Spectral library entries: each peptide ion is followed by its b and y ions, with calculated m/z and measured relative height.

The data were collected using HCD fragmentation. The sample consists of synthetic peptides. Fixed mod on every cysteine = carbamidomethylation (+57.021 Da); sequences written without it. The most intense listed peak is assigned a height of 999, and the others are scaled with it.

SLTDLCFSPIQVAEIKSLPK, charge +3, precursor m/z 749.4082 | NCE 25
147.113 42 y1
201.123 148 b2
244.166 164 y2
302.171 37 b3
417.198 214 b4
530.282 130 b5
661.906 191 y12²⁺
705.422 449 y13²⁺
778.956 522 y14²⁺
814.503 48 y7
858.971 999 y15²⁺
885.540 86 y8
915.513 341 y16²⁺
945.487 74 b17²⁺
973.027 561 y17²⁺
1023.551 169 y18²⁺

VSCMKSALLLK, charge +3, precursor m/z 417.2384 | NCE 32
147.113 999 y1
187.108 119 b2
187.144 30 y3²⁺
260.197 588 y2
347.138 36 b3
373.281 178 y3
452.288 52 y8²⁺
486.365 70 y4
532.304 276 y9²⁺
557.402 50 y5
575.820 679 y10²⁺
644.434 322 y6
772.529 259 y7
877.427 22 b8
903.570 202 y8

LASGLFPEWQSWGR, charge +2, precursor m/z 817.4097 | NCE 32
175.119 30 y1
185.128 77 b2
232.140 39 y2
272.160 23 b3
329.182 119 b4
418.220 31 y3
442.266 62 b5
505.252 73 y4
523.246 96 y8²⁺
589.334 19 b6
596.780 52 y9²⁺
633.310 54 y5
819.390 147 y6
948.432 57 y7
1045.485 999 y8
1192.553 294 y9
1305.637 29 y10
1362.659 34 y11
1449.691 53 y12
1520.728 7 y13

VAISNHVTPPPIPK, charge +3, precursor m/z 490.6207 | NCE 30
147.113 351 y1
171.113 409 b2
244.166 999 y2
324.708 69 y6²⁺
454.302 61 y4
460.253 85 b9²⁺
493.295 85 y9²⁺
508.780 119 b10²⁺
550.317 47 y10²⁺
551.355 119 y5
593.833 229 y11²⁺
622.331 155 b6
648.408 268 y6
650.375 452 y12²⁺
685.893 505 y13²⁺
749.456 226 y7
848.524 83 y8

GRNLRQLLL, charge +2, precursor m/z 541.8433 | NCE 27
132.102 237 y1
214.130 223 b2
245.186 310 y2
299.183 153 b5²⁺
328.173 145 b3
363.212 165 b6²⁺
419.754 238 b7²⁺
476.296 999 b8²⁺
486.329 105 y4
597.358 157 b5
755.514 130 y6
869.557 360 y7

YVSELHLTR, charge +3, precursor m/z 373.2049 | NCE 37
175.119 461 y1
263.139 28 b2
263.658 950 y4²⁺
276.167 415 y2
320.200 130 y5²⁺
350.171 5 b3
384.722 17 y6²⁺
389.251 999 y3
428.238 67 y7²⁺
526.310 751 y4
639.394 316 y5
768.436 72 y6
855.468 127 y7

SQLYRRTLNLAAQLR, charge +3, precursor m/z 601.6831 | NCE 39
175.119 919 y1
216.098 999 b2
288.203 115 y2
329.182 154 b3
402.727 88 b6²⁺
416.262 130 y3
453.251 78 b7²⁺
487.299 640 y4
509.793 33 b8²⁺
558.336 888 y5
566.815 373 b9²⁺
578.352 133 y10²⁺
623.357 275 b10²⁺
658.875 439 b11²⁺
671.420 366 y6
694.394 407 b12²⁺
737.934 16 y12²⁺
758.423 410 b13²⁺
785.463 341 y7
794.476 28 y13²⁺
814.965 40 b14²⁺
898.547 139 y8
999.595 129 y9
1018.579 18 b8

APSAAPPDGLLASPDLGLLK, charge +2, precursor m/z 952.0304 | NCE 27
147.113 24 y1
169.097 18 b2
256.129 66 b3
260.197 44 y2
327.166 168 b4
398.203 357 b5
495.256 33 b6
543.386 44 y5
707.336 28 b8
753.432 999 y15²⁺
755.466 54 y7
788.951 49 y16²⁺
842.498 72 y8
913.535 46 y9
1026.619 54 y10
1148.595 36 b13
1196.725 46 y12
1408.805 101 y14
1505.857 362 y15